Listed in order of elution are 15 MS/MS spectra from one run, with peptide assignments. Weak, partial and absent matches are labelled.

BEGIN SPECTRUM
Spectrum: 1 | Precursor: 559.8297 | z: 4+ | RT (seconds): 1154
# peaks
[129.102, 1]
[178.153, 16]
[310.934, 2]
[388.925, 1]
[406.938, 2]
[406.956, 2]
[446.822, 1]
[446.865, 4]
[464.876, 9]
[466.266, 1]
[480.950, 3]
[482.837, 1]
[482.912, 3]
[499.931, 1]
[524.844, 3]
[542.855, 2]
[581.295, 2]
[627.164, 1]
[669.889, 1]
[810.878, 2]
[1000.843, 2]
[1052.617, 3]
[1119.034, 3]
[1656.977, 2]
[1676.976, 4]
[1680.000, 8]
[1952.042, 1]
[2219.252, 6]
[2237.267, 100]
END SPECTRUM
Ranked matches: unidentified
Precursor neutral mass: 2235.290 Da

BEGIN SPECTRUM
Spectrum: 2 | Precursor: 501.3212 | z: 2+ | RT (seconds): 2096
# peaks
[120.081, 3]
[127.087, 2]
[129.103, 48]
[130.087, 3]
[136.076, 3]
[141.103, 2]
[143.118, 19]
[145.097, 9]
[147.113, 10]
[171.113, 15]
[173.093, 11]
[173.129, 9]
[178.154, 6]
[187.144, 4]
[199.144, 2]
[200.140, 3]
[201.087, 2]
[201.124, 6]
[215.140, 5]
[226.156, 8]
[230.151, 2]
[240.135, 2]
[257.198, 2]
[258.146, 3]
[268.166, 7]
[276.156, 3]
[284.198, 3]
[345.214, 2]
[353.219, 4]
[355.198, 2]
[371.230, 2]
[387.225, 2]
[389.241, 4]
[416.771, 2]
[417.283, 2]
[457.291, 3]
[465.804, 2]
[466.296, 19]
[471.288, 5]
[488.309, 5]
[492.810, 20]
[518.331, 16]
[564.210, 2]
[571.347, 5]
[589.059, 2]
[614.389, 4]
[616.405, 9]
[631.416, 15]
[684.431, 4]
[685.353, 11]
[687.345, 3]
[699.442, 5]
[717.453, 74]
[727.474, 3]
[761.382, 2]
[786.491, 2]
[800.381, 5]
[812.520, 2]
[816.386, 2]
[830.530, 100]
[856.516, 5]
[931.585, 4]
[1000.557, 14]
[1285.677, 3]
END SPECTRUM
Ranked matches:
#1 AVLSITAKAK - 99%
Calculated mass: 1000.6281 Da | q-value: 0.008 | Precursor neutral mass: 1000.628 Da
Interpreted peaks: 147.113: y1, 417.283: y4, 518.331: y5, 631.416: y6, 465.804: y9++, 171.113: b2, 284.198: b3, 371.230: b4, 129.103: y1-H2O, 130.087: y1-NH3, 200.140: y2-H2O, 201.124: y2-NH3, 614.389: y6-NH3, 457.291: y9-NH3++, 353.219: b4-H2O, 143.118: a2, 492.810: parent-NH3++

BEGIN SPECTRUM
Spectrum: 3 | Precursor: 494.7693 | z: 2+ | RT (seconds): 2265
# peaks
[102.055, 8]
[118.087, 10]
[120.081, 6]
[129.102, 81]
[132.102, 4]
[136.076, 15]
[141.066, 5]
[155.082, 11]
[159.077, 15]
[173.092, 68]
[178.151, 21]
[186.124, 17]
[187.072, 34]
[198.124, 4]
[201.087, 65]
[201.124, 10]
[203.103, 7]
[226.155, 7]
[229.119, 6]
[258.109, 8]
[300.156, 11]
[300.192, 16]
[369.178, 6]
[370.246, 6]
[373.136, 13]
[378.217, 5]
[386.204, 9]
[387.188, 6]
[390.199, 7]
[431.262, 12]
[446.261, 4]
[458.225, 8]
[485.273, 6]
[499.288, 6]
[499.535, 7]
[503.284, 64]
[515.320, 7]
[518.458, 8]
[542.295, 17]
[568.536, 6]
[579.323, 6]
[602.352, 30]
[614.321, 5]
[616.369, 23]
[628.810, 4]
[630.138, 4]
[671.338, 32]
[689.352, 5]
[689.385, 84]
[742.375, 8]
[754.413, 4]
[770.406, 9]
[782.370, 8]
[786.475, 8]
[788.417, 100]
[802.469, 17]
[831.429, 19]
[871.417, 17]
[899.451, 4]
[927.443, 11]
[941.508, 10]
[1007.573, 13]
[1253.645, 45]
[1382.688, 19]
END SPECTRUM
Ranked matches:
#1 GEISSSKPAI - 95%
Calculated mass: 987.5237 Da | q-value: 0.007 | Precursor neutral mass: 987.524 Da
Interpreted peaks: 132.102: y1, 300.192: y3, 515.320: y5, 602.352: y6, 689.385: y7, 802.469: y8, 187.072: b2, 300.156: b3, 387.188: b4, 689.352: b7, 369.178: b4-H2O, 671.338: b7-H2O, 159.077: a2, 390.199: internal SSSK, 102.055: imm E
Probable co-eluting peptide: AEGDIGKAEV, 2+, precursor 494.75. Ions: 118.087: y1, 201.087: b2, 258.109: b3, 373.136: b4, 446.261: y4, 503.284: y5, 616.369: y6, 742.375: b8, 788.417: y8, 871.417: b9

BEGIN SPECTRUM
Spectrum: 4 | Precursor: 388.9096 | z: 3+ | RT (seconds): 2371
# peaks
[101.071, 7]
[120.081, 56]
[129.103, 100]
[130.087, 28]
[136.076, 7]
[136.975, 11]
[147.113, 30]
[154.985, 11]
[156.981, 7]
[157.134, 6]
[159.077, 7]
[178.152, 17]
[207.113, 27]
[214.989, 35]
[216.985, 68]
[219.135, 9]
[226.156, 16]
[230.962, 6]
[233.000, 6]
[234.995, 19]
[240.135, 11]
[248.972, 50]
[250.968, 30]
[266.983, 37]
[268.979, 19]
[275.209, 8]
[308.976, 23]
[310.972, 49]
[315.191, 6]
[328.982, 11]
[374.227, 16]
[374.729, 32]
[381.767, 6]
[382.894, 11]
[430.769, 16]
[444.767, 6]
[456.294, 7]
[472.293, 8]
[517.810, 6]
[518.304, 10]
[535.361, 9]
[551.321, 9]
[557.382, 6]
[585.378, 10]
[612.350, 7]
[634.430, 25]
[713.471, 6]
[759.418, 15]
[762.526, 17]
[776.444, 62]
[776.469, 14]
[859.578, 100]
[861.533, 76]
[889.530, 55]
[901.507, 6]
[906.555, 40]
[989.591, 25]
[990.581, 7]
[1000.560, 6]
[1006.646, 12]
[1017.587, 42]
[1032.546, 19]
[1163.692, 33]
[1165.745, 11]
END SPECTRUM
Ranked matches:
#1 ASFPKVFIKK - 99%
Calculated mass: 1163.7067 Da | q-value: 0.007 | Precursor neutral mass: 1163.707 Da
Interpreted peaks: 147.113: y1, 275.209: y2, 535.361: y4, 634.430: y5, 762.526: y6, 381.767: y6++, 859.578: y7, 1006.646: y8, 159.077: b2, 129.103: y1-H2O, 130.087: y1-NH3, 612.350: b6-H2O, 759.418: b7-H2O, 472.293: internal FPKV, 585.378: internal PKVFI, 713.471: internal PKVFIK, 120.081: imm F

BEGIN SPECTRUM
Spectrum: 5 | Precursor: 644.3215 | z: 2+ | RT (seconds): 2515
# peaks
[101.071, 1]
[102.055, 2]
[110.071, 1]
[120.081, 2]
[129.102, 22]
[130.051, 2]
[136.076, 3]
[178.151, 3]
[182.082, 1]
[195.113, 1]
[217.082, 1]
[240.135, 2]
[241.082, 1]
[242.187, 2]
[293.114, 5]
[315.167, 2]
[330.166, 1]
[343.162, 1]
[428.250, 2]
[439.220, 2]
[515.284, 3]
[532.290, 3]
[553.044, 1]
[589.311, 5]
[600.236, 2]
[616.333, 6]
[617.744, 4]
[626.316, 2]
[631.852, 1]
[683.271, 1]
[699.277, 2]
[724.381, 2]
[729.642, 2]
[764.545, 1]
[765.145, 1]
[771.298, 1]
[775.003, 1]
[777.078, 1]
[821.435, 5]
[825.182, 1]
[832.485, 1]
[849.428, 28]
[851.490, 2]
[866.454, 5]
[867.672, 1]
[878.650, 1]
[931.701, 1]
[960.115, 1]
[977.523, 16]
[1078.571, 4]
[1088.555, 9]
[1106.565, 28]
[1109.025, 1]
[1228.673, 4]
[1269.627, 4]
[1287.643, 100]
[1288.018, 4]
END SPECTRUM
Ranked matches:
#1 RVFEGPYKEY - 90%
Calculated mass: 1286.6295 Da | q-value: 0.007 | Precursor neutral mass: 1286.628 Da
Interpreted peaks: 182.082: y1, 439.220: y3, 532.290: b4, 589.311: b5, 849.428: b7, 977.523: b8, 1106.565: b9, 293.114: y2-H2O, 1088.555: b9-H2O, 821.435: a7, 1078.571: a9, 1287.643: parent, 102.055: imm E, 120.081: imm F, 136.076: imm Y

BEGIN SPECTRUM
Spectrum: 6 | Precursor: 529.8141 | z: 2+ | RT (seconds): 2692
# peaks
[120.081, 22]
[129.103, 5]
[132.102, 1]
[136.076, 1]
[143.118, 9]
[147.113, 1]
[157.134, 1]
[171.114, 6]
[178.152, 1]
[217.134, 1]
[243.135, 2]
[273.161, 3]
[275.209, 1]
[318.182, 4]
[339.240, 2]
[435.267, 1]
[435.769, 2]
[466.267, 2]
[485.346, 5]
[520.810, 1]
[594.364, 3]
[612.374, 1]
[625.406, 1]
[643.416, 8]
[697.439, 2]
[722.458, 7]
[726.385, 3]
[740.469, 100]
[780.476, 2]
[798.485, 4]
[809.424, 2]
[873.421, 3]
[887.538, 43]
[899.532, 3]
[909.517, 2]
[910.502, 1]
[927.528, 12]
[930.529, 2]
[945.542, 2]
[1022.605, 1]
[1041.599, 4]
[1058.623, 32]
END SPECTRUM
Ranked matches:
#1 KERLGLTEI - 90%
Calculated mass: 1057.6132 Da | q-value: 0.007 | Precursor neutral mass: 1057.614 Da
Interpreted peaks: 132.102: y1, 930.529: y8, 697.439: b6, 798.485: b7, 927.528: b8, 243.135: y2-H2O, 780.476: b7-H2O, 909.517: b8-H2O, 910.502: b8-NH3, 899.532: a8, 520.810: parent-H2O++, 1058.623: parent

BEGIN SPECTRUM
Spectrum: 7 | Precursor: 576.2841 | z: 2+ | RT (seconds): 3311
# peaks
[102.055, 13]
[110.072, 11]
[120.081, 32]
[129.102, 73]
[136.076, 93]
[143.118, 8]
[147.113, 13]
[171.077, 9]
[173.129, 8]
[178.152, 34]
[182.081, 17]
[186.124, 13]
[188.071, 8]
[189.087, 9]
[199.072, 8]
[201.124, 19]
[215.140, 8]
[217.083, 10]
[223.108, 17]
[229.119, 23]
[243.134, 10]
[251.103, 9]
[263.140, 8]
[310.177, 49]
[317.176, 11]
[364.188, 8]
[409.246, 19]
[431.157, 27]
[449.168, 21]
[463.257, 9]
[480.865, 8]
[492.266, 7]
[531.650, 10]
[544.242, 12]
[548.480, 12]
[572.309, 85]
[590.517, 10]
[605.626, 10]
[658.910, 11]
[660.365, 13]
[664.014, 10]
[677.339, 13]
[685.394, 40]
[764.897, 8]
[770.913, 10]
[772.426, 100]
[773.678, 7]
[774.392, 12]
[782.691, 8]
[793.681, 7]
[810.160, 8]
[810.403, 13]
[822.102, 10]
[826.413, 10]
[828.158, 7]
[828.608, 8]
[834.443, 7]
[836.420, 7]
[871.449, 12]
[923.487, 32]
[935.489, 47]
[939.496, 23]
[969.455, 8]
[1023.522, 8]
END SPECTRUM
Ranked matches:
#1 ESYSIYVYK - 99%
Calculated mass: 1150.5546 Da | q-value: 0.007 | Precursor neutral mass: 1150.554 Da
Interpreted peaks: 147.113: y1, 310.177: y2, 409.246: y3, 572.309: y4, 685.394: y5, 772.426: y6, 935.489: y7, 217.083: b2, 129.102: y1-H2O, 199.072: b2-H2O, 449.168: b4-H2O, 102.055: a1, 189.087: a2, 173.129: internal SI-CO, 201.124: internal SI, 223.108: internal SY-CO, 251.103: internal SY, 263.140: internal YV, 364.188: internal YSI, 463.257: internal SIYV, 136.076: imm Y

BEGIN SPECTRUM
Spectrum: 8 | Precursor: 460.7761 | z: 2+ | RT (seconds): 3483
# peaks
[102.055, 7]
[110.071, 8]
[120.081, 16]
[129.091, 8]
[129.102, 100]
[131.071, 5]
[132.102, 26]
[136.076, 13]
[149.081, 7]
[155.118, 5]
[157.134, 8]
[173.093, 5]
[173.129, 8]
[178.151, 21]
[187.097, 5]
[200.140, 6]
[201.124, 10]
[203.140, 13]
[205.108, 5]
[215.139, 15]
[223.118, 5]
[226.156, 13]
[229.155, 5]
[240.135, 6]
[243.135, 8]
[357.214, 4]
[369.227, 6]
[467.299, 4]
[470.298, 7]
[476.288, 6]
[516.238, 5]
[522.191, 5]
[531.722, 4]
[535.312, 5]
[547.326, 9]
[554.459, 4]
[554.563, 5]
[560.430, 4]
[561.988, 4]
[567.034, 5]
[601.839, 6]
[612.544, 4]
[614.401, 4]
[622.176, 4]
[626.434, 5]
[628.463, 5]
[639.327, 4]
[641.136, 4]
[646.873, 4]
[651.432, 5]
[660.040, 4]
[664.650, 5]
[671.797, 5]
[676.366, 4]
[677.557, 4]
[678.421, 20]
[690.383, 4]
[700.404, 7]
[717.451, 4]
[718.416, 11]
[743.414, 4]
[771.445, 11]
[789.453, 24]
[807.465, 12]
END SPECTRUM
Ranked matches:
#1 LEKVFTAI - 85%
Calculated mass: 919.5379 Da | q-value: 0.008 | Precursor neutral mass: 919.538 Da
Interpreted peaks: 132.102: y1, 203.140: y2, 678.421: y6, 807.465: y7, 243.135: b2, 470.298: b4, 718.416: b6, 789.453: b7, 700.404: b6-H2O, 771.445: b7-H2O, 215.139: a2, 357.214: internal EKV, 476.288: internal KVFT, 102.055: imm E, 120.081: imm F

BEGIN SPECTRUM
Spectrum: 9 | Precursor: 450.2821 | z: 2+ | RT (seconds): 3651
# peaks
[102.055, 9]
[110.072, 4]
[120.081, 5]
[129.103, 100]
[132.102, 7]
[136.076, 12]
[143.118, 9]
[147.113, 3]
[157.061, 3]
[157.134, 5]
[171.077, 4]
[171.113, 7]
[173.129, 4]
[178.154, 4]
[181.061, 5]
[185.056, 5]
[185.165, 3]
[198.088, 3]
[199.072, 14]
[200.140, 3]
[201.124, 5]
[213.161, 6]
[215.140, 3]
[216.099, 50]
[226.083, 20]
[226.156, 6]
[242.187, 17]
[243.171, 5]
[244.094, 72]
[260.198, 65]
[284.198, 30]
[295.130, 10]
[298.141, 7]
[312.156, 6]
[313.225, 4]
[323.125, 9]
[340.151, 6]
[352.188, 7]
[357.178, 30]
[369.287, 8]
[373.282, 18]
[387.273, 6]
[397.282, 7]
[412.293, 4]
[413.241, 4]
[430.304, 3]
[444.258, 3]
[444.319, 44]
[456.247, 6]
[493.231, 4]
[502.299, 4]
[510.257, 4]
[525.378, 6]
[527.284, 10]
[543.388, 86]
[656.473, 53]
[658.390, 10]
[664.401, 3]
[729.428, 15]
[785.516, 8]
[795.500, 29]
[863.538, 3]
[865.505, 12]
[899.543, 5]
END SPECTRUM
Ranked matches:
#1 NEIVAIKI - 85%
#2 NELVALKI - 10%
The sequence fits with Ile and with Leu.
Calculated mass: 898.5488 Da | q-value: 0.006 | Precursor neutral mass: 898.550 Da
Interpreted peaks, taking the likeliest candidate: 132.102: y1, 260.198: y2, 373.282: y3, 444.319: y4, 543.388: y5, 656.473: y6, 785.516: y7, 244.094: b2, 357.178: b3, 456.247: b4, 527.284: b5, 242.187: y2-H2O, 243.171: y2-NH3, 226.083: b2-H2O, 340.151: b3-NH3, 510.257: b5-NH3, 216.099: a2, 143.118: internal VA-CO, 171.113: internal VA, 185.165: internal IV-CO, 213.161: internal IV, 284.198: internal IVA, 313.225: internal AIK, 397.282: internal IVAI, 412.293: internal VAIK, 413.241: internal EIVA, 102.055: imm E

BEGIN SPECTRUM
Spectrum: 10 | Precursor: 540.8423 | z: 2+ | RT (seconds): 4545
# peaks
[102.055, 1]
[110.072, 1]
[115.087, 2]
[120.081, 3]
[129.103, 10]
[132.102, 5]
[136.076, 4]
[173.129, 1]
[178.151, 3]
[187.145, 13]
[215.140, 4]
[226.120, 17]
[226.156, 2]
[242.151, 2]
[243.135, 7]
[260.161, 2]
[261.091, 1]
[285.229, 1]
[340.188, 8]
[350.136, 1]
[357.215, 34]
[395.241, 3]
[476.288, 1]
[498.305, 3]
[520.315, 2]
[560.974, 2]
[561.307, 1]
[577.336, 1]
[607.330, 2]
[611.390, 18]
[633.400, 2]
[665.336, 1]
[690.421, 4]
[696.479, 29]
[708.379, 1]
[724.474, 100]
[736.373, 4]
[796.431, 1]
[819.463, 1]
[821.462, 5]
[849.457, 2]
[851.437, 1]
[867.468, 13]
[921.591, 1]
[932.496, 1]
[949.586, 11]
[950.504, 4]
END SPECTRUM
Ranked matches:
#1 RVLELIPQI - 95%
Calculated mass: 1079.6703 Da | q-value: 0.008 | Precursor neutral mass: 1079.670 Da
Interpreted peaks: 132.102: y1, 260.161: y2, 357.215: y3, 498.305: b4, 611.390: b5, 724.474: b6, 949.586: b8, 242.151: y2-H2O, 243.135: y2-NH3, 340.188: y3-NH3, 696.479: a6, 921.591: a8, 226.120: internal PQ, 102.055: imm E
Probable co-eluting peptide: TLAKYLMEL, 2+, precursor 541.30. Ions: 215.140: b2, 577.336: b5, 690.421: b6, 796.431: y6, 821.462: b7, 867.468: y7, 950.504: b8

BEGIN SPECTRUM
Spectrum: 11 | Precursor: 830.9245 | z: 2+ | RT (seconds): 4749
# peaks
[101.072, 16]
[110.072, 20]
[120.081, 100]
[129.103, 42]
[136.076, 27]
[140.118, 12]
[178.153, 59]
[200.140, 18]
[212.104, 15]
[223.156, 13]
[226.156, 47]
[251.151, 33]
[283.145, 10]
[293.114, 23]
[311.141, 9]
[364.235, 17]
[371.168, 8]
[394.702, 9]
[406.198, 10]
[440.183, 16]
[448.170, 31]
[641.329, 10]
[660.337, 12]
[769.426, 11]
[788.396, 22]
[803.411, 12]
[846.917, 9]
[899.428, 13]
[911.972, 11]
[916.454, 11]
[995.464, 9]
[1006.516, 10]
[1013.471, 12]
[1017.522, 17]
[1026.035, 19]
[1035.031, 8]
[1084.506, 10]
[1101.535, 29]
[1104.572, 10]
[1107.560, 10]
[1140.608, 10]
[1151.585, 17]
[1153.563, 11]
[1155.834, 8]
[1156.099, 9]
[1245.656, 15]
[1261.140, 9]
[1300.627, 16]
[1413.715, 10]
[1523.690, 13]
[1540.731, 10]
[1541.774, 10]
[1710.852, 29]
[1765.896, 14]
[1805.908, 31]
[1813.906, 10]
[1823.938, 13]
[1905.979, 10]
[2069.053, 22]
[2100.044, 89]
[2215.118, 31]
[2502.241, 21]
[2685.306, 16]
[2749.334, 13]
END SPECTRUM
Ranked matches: no confident match
Precursor neutral mass: 1659.834 Da

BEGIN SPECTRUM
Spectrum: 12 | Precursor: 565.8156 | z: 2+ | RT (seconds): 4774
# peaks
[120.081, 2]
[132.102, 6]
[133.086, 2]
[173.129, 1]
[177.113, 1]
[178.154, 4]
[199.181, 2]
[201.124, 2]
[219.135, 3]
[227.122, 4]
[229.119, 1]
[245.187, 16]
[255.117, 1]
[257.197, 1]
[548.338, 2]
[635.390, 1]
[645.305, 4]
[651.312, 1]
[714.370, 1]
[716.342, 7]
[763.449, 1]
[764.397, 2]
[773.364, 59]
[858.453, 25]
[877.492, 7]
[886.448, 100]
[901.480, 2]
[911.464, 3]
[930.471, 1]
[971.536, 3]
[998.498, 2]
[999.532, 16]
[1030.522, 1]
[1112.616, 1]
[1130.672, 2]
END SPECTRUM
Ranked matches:
#1 REDLMAGIII - 95%
Calculated mass: 1129.6165 Da | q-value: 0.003 | Precursor neutral mass: 1129.617 Da
Interpreted peaks: 132.102: y1, 245.187: y2, 645.305: b5, 716.342: b6, 773.364: b7, 886.448: b8, 999.532: b9, 858.453: a8, 971.536: a9
Probable co-eluting peptide: VEDIHGLFSL, 2+, precursor 565.30. Ions: 219.135: y2, 229.119: b2, 651.312: b6, 764.397: b7, 901.480: y8, 911.464: b8, 998.498: b9, 1030.522: y9

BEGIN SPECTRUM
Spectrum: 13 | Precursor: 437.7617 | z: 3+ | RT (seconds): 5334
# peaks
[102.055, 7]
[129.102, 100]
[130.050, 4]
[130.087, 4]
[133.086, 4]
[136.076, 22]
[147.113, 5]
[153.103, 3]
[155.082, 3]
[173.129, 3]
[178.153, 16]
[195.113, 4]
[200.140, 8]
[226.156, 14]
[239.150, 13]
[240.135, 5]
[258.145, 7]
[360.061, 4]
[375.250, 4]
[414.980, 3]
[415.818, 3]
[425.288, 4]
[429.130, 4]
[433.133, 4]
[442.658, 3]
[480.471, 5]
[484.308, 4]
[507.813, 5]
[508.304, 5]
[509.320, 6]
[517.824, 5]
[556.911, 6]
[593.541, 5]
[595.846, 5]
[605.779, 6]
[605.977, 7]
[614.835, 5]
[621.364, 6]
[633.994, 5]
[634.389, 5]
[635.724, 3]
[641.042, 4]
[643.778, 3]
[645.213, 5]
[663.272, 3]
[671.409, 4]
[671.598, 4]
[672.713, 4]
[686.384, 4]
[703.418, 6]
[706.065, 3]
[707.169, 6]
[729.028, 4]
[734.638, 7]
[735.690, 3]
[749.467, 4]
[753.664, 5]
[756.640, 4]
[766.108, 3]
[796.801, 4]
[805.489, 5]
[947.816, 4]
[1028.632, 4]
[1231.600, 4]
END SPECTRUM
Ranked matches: unknown
Precursor neutral mass: 1310.263 Da

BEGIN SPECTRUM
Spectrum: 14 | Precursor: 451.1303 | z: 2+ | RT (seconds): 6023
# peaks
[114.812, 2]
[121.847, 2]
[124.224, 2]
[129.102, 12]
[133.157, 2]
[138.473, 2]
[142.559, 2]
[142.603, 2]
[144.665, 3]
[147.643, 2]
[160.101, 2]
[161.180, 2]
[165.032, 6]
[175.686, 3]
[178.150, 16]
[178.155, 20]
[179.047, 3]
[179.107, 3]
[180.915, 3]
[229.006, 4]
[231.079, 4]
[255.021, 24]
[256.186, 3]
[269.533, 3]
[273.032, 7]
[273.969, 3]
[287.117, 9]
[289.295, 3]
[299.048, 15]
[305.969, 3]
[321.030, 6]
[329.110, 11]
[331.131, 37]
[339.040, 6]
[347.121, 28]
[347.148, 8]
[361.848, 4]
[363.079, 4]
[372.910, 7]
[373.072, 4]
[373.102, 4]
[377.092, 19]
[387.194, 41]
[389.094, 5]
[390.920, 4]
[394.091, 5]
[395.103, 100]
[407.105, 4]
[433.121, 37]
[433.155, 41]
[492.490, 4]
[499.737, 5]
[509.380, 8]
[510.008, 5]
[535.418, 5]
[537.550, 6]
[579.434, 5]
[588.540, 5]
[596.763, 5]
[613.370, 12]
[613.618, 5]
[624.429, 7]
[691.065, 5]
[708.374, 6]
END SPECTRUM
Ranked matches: not identified
Precursor neutral mass: 900.246 Da

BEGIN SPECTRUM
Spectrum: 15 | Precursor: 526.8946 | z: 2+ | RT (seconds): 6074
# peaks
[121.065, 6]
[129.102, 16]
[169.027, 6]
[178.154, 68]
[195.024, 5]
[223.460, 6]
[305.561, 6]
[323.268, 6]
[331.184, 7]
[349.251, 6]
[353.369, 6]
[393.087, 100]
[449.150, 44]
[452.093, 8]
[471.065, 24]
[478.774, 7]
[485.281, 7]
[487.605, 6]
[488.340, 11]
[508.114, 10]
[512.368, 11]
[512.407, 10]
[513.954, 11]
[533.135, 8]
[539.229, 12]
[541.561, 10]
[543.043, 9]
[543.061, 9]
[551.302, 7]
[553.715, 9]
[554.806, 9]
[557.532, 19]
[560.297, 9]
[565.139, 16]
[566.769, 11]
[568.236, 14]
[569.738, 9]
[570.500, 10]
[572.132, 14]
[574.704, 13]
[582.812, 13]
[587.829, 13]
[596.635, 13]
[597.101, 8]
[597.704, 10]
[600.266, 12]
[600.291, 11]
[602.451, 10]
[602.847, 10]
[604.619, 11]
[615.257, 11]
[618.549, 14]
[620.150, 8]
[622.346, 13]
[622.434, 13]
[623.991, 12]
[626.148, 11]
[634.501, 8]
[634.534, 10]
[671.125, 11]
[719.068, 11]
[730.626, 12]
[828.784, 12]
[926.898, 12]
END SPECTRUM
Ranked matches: no peptide assigned
Precursor neutral mass: 1051.775 Da

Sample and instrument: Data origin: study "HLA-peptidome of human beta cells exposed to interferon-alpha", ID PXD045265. The analysed material came from Homo sapiens. Experimental condition: strain: ECN90 beta-cell line; material: pancreatic beta cells; treatment: interferon-alpha; fraction: even HPLC fractions pool. The peptides were measured without protease digestion. Note that the instrument was Q Exactive HF.